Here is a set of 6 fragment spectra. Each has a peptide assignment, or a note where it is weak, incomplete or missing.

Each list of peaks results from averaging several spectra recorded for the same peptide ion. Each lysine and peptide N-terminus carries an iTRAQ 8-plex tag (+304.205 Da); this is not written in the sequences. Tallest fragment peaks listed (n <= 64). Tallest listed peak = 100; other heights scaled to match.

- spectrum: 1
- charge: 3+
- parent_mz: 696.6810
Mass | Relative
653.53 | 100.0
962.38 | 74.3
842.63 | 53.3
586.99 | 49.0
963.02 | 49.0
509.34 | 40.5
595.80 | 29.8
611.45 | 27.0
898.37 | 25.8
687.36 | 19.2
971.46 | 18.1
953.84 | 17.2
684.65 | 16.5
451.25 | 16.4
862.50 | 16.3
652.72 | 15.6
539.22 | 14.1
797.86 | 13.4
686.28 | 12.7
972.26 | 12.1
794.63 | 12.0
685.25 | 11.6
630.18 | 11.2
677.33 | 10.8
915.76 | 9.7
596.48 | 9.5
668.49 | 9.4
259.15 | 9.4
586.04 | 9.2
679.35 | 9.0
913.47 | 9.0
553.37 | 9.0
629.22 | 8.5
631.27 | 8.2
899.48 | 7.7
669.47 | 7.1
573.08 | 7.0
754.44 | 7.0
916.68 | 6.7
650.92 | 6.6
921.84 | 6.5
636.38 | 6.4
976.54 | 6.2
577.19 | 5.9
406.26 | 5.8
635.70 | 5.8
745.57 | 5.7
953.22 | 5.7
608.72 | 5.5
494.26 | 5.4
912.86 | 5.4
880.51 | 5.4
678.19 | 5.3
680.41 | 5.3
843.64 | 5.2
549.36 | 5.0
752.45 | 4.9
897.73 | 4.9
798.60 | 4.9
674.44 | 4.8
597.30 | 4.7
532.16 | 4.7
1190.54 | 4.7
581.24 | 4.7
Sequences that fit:
1) VDEISQTIDSDSFTVQ (90%)
Modified residues: only the fixed ones
Intensity explained: 41%
What each peak is: 494.26 -> y4; 581.24 -> y5; 586.99 -> b8-H2O(2+); 595.80 -> b8(2+); 653.53 -> b9(2+); 679.35 -> y6-NH3; 680.41 -> y6-NH3 isotope; 745.57 -> b11-H2O(2+); 754.44 -> b11(2+); 797.86 -> b12(2+); 862.50 -> b13-H2O(2+); 898.37 -> y8; 899.48 -> y8 isotope; 962.38 -> b15-H2O(2+); 971.46 -> b15(2+); 976.54 -> b6; 1190.54 -> b8

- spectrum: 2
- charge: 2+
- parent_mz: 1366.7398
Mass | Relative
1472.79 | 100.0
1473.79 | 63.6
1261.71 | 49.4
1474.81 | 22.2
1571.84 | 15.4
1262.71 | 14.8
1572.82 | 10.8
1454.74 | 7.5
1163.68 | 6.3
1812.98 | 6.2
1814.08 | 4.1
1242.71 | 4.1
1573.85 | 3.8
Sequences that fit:
1) VAQWMLQVPGATSYMGSIGK (60%)
2) something unlisted (40%)
What each peak is: 1242.71 -> b8-H2O; 1454.74 -> y12-H2O; 1472.79 -> y12; 1473.79 -> y12 isotope; 1571.84 -> y13; 1572.82 -> y13 isotope; 1812.98 -> y15; 1814.08 -> y15 isotope

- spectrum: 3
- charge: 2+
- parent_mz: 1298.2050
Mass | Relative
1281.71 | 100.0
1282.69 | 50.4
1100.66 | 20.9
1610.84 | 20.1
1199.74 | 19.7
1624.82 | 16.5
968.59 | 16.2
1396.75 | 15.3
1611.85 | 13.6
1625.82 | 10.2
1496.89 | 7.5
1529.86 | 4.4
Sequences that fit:
1) GVNPWIEVDGGVTPANAYK (60%)
2) something unlisted (40%)
What each peak is: 1100.66 -> b7; 1199.74 -> b8; 1281.71 -> y10; 1282.69 -> y10 isotope; 1396.75 -> y11; 1610.84 -> b13-H2O; 1624.82 -> y13; 1625.82 -> y13 isotope

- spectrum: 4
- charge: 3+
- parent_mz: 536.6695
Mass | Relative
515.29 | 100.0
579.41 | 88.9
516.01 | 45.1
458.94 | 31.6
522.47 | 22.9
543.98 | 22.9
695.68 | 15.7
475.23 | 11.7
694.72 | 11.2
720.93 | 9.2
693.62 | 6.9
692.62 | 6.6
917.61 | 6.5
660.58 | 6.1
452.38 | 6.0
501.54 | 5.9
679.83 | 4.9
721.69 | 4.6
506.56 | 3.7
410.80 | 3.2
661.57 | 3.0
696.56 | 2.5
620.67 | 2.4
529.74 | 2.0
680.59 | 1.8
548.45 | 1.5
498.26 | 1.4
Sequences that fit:
1) ELLQQLGAK (99%)
Modified residues: only the fixed ones
Intensity explained: 70%
What each peak is: 410.80 -> y5(2+); 458.94 -> b5(2+); 475.23 -> y6(2+); 506.56 -> b6-H2O(2+); 515.29 -> b6(2+); 522.47 -> y2; 543.98 -> b7(2+); 579.41 -> y3 or b8(2+); 660.58 -> b3; 661.57 -> b3 isotope; 692.62 -> y4

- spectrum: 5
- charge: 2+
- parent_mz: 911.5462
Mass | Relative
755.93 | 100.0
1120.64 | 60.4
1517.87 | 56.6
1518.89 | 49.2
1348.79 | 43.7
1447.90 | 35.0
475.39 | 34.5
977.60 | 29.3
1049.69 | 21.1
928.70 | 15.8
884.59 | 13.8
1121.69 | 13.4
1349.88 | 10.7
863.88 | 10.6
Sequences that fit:
1) AVLDAATIAGLHPLR (60%)
2) something unlisted (40%)
What each peak is: 475.39 -> b2; 928.70 -> b7-H2O; 977.60 -> y9

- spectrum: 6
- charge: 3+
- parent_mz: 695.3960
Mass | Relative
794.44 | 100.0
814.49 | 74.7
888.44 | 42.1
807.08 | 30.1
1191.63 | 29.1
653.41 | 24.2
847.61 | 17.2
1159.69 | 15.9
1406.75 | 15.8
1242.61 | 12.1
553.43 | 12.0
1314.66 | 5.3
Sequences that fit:
1) SPLIVFDDVDLDK (60%)
2) SPIIVFDDVDIDK (30%)
Mass alone cannot separate the I and L versions.
What each peak is for the leading candidate: 553.43 -> y7-H2O(2+); 794.44 -> y4; 814.49 -> b5; 1191.63 -> b8

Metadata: Organism of origin: Arabidopsis thaliana. Ion dissociation was performed by CID. Fragment masses are of low resolution, good to about 0.5 m/z.